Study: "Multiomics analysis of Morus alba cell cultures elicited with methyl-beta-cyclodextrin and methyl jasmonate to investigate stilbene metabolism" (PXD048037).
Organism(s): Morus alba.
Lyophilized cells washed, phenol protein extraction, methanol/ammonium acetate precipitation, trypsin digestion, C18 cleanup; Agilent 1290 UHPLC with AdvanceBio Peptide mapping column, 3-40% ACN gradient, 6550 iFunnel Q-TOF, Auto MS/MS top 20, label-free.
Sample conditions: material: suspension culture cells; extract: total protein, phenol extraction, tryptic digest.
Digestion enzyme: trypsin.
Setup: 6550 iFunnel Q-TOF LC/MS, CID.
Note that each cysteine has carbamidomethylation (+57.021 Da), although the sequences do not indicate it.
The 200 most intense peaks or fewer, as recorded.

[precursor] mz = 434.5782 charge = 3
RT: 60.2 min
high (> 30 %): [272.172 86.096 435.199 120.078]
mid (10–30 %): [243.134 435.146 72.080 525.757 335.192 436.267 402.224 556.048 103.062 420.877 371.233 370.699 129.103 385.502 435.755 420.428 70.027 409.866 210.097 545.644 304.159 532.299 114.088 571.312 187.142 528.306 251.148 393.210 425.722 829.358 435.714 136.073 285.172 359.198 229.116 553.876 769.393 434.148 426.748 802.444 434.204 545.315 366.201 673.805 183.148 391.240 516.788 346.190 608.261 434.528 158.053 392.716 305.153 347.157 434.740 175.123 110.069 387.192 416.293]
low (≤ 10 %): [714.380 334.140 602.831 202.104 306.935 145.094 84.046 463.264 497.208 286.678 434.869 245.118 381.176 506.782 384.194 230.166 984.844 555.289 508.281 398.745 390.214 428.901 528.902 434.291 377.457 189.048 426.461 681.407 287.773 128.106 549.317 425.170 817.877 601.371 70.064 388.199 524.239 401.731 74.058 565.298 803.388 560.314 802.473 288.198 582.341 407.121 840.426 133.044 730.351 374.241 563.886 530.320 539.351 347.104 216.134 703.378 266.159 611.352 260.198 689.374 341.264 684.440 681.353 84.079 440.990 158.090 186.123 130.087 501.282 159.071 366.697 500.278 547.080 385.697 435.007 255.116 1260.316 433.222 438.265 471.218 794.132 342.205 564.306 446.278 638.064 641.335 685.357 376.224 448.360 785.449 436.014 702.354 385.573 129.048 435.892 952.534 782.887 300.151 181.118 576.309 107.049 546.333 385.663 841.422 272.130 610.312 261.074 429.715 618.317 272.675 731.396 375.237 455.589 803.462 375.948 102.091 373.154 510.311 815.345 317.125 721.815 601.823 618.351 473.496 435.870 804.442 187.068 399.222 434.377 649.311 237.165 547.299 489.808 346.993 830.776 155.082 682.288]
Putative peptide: VKIEFNALDPR
Confidence: probable
Other possibilities: none found
Mass error: -0.9 ppm
Cleavages seen: 7 of 10
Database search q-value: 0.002
Neutral mass: 1300.713 Da
Fragment assignments:
70.064,P immonium
72.080,V immonium
84.079,K-NH3 immonium
86.096,L/I immonium
120.078,F immonium
158.090,y1-NH3
272.172,y2
300.151,int(ALD)
366.201,b6++
387.192,y3
392.716,b7-H2O++
393.210,b7-NH3++
401.731,b7++
428.901,p-NH3+++
500.278,y4
506.782,b9-H2O++
555.289,b10-H2O++
564.306,b10++
571.312,y5
601.823,y10++
685.357,y6
714.380,b6-NH3
731.396,b6
802.444,b7